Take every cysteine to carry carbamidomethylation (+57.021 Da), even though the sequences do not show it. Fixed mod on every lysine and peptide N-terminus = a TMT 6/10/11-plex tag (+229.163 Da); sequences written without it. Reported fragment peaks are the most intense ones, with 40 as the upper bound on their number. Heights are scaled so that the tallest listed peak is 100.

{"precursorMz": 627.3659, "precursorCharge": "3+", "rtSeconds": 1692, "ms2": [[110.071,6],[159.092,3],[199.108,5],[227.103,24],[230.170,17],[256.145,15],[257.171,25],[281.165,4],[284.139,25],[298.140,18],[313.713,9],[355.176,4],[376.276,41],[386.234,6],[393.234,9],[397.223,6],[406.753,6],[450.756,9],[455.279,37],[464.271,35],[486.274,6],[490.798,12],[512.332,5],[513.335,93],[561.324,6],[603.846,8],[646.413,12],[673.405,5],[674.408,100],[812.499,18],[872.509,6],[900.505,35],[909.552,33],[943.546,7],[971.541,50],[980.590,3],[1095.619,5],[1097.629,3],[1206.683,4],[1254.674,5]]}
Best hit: YAPLPEAPWIHK, 99%
PTMs: only the fixed ones | Calculated mass: 1879.0762 Da | Mass error: -0.2 ppm | Explained intensity: 94% | Protein match: Cylicin-1 (CYLC1, P35663) | Measured neutral mass: 1879.076 Da | Stretches of unproven order: P5-E6
Annotated peaks: immonium H = 110.07; immonium W = 159.09; PE-CO internal = 199.11; PE internal = 227.10; tag ion = 230.17; PW-CO internal = 256.15; y2++ = 257.17; PW internal = 284.14; PEA internal = 298.14; y3++ = 313.71; APW internal = 355.18; y1 = 376.28; b1 = 393.23; PWI internal = 397.22; y4++ = 406.75; y5++ = 455.28; b2 = 464.27; y6++ = 490.80; y2 = 513.34; b3 = 561.32; y8++ = 603.85; a4 = 646.41; b4 = 674.41; y4 = 812.50; a6 = 872.51; b6 = 900.51; y5 = 909.55; a7 = 943.55; b7 = 971.54; y6 = 980.59; y8 = 1206.68; b9 = 1254.67

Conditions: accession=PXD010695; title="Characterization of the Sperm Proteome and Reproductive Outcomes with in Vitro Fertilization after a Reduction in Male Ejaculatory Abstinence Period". Sample: Homo sapiens. Conditions of this sample: material: sperm from semen; clinical group: normal. Cleaved with trypsin. MS instrument: Orbitrap Fusion | fragmentation: HCD.